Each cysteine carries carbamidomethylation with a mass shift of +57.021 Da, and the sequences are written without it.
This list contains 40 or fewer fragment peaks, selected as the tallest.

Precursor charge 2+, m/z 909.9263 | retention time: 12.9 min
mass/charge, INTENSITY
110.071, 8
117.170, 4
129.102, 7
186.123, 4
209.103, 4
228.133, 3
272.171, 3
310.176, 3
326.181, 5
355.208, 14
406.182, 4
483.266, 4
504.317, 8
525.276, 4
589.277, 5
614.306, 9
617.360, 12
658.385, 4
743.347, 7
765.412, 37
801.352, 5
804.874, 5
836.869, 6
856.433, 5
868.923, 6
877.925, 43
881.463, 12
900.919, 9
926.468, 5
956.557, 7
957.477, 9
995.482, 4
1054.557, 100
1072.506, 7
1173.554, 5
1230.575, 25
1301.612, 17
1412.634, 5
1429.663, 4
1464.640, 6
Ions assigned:
877.925,precursor-CH4SO²⁺
1230.575,y11
1301.612,y12
355.208,y3
957.477,y8
900.919,precursor-H2O²⁺
614.306,y5
110.071,imm H
1072.506,y9
129.102,y1-H2O
743.347,y6
836.869,b16²⁺
1464.640,b14
1173.554,y10
801.352,b15²⁺
326.181,b4-CH4SO
1412.634,y13-NH3
589.277,b6
856.433,y7
525.276,b6-CH4SO
483.266,y4
1429.663,y13
186.123,b2
Proposed peptides:
* GKGM(ox)QAGTDTLEMQHAK: 99%
Formula: C73H123N23O27S2 | Precursor error: -1.1 ppm | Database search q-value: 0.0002 | Protein: Nebulette (NEBL, O76041) | Location: 459-475 | Protein's organism: Homo sapiens

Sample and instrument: organism=Homo sapiens. The sample: material: right atrium biopsy; clinical group: mitral valve regurgitation; fraction: 3. Cleaved with trypsin. Spectra from Q Exactive, fragmentation method HCD.